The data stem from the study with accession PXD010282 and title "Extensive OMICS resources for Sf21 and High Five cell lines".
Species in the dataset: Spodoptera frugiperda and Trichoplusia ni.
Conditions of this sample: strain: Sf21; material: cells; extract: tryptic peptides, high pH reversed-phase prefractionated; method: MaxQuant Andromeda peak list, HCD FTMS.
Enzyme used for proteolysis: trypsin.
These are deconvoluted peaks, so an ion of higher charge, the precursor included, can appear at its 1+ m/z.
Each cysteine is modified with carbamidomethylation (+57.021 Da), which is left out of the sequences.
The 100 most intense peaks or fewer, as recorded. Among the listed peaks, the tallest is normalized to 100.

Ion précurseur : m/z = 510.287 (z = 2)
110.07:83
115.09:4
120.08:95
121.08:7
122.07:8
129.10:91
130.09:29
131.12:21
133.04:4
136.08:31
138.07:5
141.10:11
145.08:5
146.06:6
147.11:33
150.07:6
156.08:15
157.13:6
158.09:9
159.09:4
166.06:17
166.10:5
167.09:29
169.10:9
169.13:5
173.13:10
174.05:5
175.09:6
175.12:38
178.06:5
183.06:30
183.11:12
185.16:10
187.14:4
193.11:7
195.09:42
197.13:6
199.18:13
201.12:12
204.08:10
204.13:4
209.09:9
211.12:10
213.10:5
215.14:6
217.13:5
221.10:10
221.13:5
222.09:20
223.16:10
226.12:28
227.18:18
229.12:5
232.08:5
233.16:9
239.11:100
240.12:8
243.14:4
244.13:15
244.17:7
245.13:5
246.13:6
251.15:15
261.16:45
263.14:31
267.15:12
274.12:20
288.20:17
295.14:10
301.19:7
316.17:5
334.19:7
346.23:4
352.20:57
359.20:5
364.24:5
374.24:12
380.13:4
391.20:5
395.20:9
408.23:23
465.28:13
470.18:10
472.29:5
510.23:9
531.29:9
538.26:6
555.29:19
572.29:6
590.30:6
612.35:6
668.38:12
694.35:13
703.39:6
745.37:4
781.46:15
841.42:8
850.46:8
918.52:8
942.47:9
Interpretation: THLIFFNK
ID confidence: 85%
Other candidates: THLLFFNK, 15%
Mods: none
Theoretical neutral mass: 1018.5600 Da
Matched intensity: 48%
Cleavages seen: 7 of 7
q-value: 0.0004
Neutral mass: 1018.559 Da
Peak identities for the leading candidate:
imm(H) 110.07
imm(F) 120.08
imm(F) 13C 121.08
y1-H2O 129.10
y1-NH3 130.09
y1 147.11
a2 211.12
b2-H2O 221.10
b2 239.11
b2 13C 240.12
y2-H2O 243.14
y2-NH3 244.13
y2 261.16
b3-H2O 334.19
b3 352.20
internal-HLI 364.24
internal-LIF 374.24
y3-NH3 391.20
y3 408.23
b4 465.28
y4-NH3 538.26
y4 555.29
b5 612.35
y5 668.38
y6 781.46
y7 918.52